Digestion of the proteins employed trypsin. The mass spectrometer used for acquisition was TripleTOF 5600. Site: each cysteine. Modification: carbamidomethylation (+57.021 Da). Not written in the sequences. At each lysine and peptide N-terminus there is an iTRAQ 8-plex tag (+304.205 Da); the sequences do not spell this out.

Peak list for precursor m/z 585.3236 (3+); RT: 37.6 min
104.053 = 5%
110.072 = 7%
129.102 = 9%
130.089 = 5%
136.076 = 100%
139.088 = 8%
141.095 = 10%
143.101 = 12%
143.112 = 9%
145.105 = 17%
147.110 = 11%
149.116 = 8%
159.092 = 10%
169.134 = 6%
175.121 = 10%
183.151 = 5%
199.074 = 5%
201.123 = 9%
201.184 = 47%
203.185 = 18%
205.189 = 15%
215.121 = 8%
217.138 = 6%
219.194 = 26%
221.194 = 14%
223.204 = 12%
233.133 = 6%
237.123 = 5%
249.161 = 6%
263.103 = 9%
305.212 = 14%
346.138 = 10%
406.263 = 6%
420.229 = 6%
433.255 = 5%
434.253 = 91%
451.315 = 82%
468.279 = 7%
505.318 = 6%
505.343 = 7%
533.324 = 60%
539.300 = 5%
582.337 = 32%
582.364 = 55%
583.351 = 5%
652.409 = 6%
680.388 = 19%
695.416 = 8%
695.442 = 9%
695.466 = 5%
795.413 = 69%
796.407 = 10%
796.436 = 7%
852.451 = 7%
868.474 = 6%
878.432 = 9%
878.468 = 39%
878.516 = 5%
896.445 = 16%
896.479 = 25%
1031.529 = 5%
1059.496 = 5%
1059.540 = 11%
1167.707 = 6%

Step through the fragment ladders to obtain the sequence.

Precursor m/z = 585.3236, charge = 3+, neutral mass = 1752.949 Da.

y ladder from the C-terminus, baseline water + proton = 19.018:
y1 451.315: +432.297 = K(+304.21)
y2 582.364: +131.049 = M
y3 695.442: +113.078 = L/I
Subtract the last y ion from the whole peptide (MH+): 1058.51 = residues left unassigned

Series: b; read from: N-terminus; start: a proton (1.007):
b1 434.253: +433.246 = E with the terminal +304.21
b2 533.324: +99.071 = V
b3 680.388: +147.064 = F
b4 795.413: +115.025 = D
b5 896.479: +101.066 = T
b6 1059.540: +163.061 = Y
Taking water and the last b ion from MH+ leaves 676.41 = residues left unassigned

EVFDTYIMK is the matched peptide, and its calculated mass is 1752.958 Da. Telling L from I takes more than these masses.

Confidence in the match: secure, 99%
Peak labels: 104.05 is immonium M | 136.08 is immonium Y | 263.10 is FD internal | 305.21 is cleaved tag | 406.26 is a1 | 434.25 is b1 | 451.32 is y1 | 533.32 is b2 | 582.36 is y2 | 652.41 is a3 | 680.39 is b3 | 695.44 is y3 | 795.41 is b4 | 868.47 is a5 | 878.47 is b5-H2O | 896.48 is b5 | 1031.53 is a6 | 1059.54 is b6